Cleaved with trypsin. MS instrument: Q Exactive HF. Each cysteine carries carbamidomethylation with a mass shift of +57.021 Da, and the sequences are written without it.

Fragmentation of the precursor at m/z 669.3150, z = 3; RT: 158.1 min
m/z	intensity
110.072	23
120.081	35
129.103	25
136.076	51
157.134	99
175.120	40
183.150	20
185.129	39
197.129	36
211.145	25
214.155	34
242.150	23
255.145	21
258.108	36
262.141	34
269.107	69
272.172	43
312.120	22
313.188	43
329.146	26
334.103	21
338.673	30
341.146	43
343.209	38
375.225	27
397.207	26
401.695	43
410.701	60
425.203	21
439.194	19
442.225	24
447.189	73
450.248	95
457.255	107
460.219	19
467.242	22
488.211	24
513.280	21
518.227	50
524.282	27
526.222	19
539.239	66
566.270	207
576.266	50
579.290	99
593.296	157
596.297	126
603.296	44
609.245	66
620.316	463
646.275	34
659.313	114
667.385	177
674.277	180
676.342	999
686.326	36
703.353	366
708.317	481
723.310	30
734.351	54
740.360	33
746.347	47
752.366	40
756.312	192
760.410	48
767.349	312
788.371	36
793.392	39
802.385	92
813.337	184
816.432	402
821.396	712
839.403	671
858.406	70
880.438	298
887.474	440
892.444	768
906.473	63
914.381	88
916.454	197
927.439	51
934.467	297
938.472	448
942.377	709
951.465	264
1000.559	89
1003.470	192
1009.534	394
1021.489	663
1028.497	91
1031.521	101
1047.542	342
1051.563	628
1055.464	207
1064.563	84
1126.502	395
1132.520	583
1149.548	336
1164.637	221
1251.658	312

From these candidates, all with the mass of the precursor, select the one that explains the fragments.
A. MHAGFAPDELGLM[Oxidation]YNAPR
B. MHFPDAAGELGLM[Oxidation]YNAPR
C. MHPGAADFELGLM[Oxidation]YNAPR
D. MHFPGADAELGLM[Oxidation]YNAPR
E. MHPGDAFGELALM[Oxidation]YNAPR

Chosen: E (MHPGDAFGELALM[Oxidation]YNAPR).

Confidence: almost certain
Assigned peaks:
  110.07 imm H
  120.08 imm F
  136.08 imm Y
  175.12 y1
  255.15 y2-NH3
  269.11 b2
  272.17 y2
  341.15 PGDA internal
  343.21 y3
  457.26 y4
  488.21 PGDAF internal
  603.30 y5-NH3
  609.25 b6
  620.32 y5
  703.35 y6-CH4SO
  756.31 b7
  767.35 y6
  813.34 b8
  816.43 y7-CH4SO
  880.44 y7
  887.47 y8-CH4SO
  914.38 a9
  942.38 b9
  951.47 y8
  1000.56 y9-CH4SO
  1003.47 precursor^2+
  1047.54 y9-NH3
  1055.46 b10
  1064.56 y9
  1126.50 b11